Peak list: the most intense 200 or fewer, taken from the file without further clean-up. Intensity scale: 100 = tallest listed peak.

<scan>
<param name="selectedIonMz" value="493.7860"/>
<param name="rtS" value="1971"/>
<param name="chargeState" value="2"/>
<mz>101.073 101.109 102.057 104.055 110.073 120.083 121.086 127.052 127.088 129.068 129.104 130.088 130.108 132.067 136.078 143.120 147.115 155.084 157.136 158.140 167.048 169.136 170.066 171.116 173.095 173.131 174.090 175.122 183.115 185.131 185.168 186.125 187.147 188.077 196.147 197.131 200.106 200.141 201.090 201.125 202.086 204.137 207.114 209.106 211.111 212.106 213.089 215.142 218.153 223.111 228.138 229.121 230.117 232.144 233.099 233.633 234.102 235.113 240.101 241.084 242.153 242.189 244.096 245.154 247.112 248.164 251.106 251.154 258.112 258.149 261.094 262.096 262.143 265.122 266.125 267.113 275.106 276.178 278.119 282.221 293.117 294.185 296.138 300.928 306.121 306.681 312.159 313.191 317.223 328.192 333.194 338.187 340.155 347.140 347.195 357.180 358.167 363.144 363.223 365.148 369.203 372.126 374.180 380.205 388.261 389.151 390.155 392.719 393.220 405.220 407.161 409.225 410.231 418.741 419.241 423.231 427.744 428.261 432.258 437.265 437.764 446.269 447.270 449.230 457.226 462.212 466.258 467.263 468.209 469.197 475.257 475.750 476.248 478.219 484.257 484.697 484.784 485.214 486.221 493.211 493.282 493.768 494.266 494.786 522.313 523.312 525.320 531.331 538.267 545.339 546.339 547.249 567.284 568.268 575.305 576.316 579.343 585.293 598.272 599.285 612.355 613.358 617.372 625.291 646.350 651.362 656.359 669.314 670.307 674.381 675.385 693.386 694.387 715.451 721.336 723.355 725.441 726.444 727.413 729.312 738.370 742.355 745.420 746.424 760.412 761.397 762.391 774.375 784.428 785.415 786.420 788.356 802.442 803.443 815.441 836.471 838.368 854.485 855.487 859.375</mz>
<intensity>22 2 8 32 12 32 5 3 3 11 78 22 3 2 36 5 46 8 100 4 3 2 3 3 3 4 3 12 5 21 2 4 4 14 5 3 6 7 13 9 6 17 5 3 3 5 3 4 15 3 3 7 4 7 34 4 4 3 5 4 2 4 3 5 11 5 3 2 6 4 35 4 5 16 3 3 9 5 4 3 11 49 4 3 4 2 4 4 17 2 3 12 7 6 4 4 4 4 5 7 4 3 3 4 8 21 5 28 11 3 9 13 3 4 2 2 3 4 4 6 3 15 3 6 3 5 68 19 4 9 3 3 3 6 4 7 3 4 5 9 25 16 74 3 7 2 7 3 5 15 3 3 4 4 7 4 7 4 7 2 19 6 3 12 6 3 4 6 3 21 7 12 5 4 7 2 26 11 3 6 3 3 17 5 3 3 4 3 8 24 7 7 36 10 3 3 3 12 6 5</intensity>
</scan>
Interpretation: AIQEVEVAK, probability 99%
Formula: C43H75N11O15 | Calculated mass: 985.5444 Da | Matched intensity: 31% | Bonds covered: 7 of 8 | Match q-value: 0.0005 | Protein match: CCA-adding enzyme (cca, A0AAW9JY30) | Protein positions: 280-288 | Protein's organism: Carnobacterium maltaromaticum | Observed mass: 985.557 Da | Order not fixed by the main ion series: A1-I2
Assignments: 147.115 y1 | 218.153 y2 | 317.223 y3 | 446.269 y4 | 545.339 y5 | 674.381 y6 | 802.442 y7 | 185.131 b2 | 313.191 b3 | 129.104 y1-H2O | 130.088 y1-NH3 | 200.141 y2-H2O | 201.125 y2-NH3 | 428.261 y4-H2O | 784.428 y7-H2O | 785.415 y7-NH3 | 392.719 y7-H2O^2+ | 157.136 a2 | 484.784 prec-H2O^2+ | 328.192 internal-VEV | 340.155 internal-EVE-H2O | 357.180 internal-QEV | 358.167 internal-EVE | 101.073 Q immonium | 101.109 K immonium | 102.057 E immonium | 130.108 y1-H2O isotope | 158.140 a2 isotope | 393.220 y7-H2O^2+ isotope | 447.270 y4 isotope | 546.339 y5 isotope | 675.385 y6 isotope | 786.420 y7-NH3 isotope | 803.443 y7 isotope
Another precursor seems to contribute: MELSHAIGK [z=2] - 204.137 y2 | 261.094 b2 | 374.180 b3 | 388.261 y4 | 525.320 y5 | 598.272 b5 | 612.355 y6 | 669.314 b6 | 725.441 y7 | 854.485 y8

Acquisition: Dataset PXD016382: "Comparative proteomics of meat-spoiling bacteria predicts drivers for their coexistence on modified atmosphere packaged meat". Sample conditions: material: bacterial cells; medium: meat simulation medium; time: exponential growth phase. The proteins underwent trypsin digestion. Fragmentation was carried out by HCD, with Q Exactive HF-X as the instrument.